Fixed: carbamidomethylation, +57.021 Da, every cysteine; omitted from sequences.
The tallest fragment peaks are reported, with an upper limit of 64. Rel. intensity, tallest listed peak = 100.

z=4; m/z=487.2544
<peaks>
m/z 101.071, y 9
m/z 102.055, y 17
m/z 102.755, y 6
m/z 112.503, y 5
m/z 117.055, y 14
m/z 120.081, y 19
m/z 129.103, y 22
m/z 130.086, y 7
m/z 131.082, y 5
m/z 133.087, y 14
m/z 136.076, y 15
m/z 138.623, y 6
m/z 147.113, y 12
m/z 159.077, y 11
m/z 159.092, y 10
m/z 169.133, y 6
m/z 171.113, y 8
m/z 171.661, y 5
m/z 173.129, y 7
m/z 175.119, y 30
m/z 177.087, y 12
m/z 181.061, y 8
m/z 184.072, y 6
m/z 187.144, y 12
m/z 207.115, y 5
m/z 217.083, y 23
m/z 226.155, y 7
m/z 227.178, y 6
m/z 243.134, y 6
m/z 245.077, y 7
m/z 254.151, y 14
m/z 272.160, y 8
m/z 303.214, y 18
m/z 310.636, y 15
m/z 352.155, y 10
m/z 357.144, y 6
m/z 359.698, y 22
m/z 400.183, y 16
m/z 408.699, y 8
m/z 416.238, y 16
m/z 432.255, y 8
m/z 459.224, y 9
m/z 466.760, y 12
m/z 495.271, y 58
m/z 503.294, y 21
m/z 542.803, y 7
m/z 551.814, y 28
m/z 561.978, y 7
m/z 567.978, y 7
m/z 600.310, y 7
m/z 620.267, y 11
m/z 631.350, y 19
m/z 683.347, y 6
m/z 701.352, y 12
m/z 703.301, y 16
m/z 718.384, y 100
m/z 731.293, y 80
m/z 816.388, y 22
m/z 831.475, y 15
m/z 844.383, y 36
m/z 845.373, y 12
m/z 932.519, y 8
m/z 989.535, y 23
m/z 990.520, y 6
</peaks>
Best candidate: DEDRSQILGTISQAEKR, probability 99%
Molecular formula: C79H136N26O31
Calculated mass: 1944.9865 Da
Source protein: COX3 mRNA-specific translational activator PET494 (PET494, P07390)
Measured neutral mass: 1944.988 Da
Order not shown by the fragments: D1-E2, D3-Q6
Peak annotations:
175.119 → y1
303.214 → y2
432.255 → y3
503.294 → y4
631.350 → y5
718.384 → y6
359.698 → y6 2+
831.475 → y7
416.238 → y7 2+
932.519 → y8
466.760 → y8 2+
989.535 → y9
495.271 → y9 2+
551.814 → y10 2+
567.978 → y15 3+
245.077 → b2
731.293 → b6
844.383 → b7
701.352 → y6-NH3
542.803 → y10-H2O 2+
357.144 → b6-H2O 2+
217.083 → a2
703.301 → a6
816.388 → a7
131.082 → internal GT-CO
159.077 → internal GT
171.113 → internal LG
254.151 → internal LGT-H2O
272.160 → internal LGT
101.071 → immonium Q
102.055 → immonium E

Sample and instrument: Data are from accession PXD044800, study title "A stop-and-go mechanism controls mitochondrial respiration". Biological source: Saccharomyces cerevisiae. The proteins had been digested by trypsin. Measurements were performed with Orbitrap Exploris 480 as the instrument.